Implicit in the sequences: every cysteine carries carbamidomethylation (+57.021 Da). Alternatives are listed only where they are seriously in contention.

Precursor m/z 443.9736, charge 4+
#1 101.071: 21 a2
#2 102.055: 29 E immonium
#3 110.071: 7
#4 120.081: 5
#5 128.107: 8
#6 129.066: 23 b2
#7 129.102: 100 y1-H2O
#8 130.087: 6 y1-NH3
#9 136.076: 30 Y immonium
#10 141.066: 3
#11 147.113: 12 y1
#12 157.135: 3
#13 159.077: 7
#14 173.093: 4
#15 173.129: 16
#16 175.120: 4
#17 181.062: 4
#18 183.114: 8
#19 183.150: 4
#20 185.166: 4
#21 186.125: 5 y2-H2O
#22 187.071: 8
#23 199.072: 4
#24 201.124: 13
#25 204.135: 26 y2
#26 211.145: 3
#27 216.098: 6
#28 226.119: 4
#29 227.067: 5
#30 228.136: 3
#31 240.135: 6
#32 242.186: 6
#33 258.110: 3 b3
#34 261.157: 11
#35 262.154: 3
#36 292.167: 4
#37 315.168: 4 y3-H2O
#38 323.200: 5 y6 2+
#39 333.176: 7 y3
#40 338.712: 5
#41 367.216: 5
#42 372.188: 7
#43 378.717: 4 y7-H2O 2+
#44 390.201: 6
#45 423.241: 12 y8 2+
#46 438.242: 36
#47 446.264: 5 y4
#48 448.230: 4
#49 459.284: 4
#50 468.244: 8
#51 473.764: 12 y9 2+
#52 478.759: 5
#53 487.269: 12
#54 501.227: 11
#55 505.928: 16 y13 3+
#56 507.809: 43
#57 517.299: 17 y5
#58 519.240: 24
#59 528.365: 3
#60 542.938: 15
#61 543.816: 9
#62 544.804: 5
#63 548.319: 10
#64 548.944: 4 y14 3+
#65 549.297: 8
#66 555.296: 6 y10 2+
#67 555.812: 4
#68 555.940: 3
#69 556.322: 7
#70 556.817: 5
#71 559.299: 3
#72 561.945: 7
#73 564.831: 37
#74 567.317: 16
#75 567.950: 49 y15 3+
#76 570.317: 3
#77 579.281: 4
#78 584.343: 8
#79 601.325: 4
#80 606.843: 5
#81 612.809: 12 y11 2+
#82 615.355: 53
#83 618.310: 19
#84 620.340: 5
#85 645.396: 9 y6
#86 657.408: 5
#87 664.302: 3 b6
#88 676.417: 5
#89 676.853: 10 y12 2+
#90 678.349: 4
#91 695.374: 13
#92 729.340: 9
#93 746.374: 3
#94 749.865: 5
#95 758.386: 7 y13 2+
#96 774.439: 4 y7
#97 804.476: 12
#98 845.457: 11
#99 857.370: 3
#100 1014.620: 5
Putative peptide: AGEYKDYTAEKAIEGK [0.99]
Modified residues: none
Elemental formula: C78H121N19O28
Error: +1.4 ppm
Share of listed intensity explained: 41%
Bonds covered: 15 of 15
Order taken from the database: none

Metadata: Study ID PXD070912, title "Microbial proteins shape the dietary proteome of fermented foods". Sample conditions: material: tempeh; extract: SDS lysate, S-Trap tryptic peptides. enzyme=trypsin. Spectra were acquired by HCD fragmentation; the instrument was Orbitrap Exploris 480.